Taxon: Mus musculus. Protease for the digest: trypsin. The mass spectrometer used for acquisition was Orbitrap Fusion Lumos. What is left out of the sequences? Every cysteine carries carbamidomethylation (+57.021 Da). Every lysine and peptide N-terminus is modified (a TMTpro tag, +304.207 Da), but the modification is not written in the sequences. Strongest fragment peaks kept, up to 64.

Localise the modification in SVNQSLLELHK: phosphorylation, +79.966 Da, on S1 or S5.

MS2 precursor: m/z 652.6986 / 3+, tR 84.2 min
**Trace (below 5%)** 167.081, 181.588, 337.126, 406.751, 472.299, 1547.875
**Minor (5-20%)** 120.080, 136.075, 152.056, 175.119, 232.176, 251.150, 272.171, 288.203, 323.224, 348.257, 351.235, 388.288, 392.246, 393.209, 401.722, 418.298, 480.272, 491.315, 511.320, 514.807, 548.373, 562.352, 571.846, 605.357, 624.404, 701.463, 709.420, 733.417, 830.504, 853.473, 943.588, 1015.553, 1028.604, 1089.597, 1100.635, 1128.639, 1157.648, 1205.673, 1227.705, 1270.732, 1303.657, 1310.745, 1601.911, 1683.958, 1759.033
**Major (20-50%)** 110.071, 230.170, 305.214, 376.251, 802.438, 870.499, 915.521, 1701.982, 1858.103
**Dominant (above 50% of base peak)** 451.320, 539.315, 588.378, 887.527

The modification must be on S5, not on S1, to fit b(1) at 392.246, b(2) at 491.315 and b(3) at 605.357. The residue carrying it is S5: SVNQS(ph)LLELHK.

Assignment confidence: high, 99%
Fragment annotation: {"y(1)": 451.32, "y(2)": 588.38, "y(3)": 701.46, "y(3)²⁺": 351.24, "y(4)": 830.50, "y(5)": 943.59, "y(5)²⁺": 472.30, "b(1)": 392.25, "b(2)": 491.32, "b(3)": 605.36, "b(4)": 733.42, "y(4)-H2O²⁺": 406.75, "b(5)-H3PO4": 802.44, "b(6)-H3PO4": 915.52, "b(7)-H3PO4": 1028.60, "b(8)-H3PO4": 1157.65, "b(9)-H3PO4": 1270.73, "H immonium": 110.07, "cleaved tag": 305.21}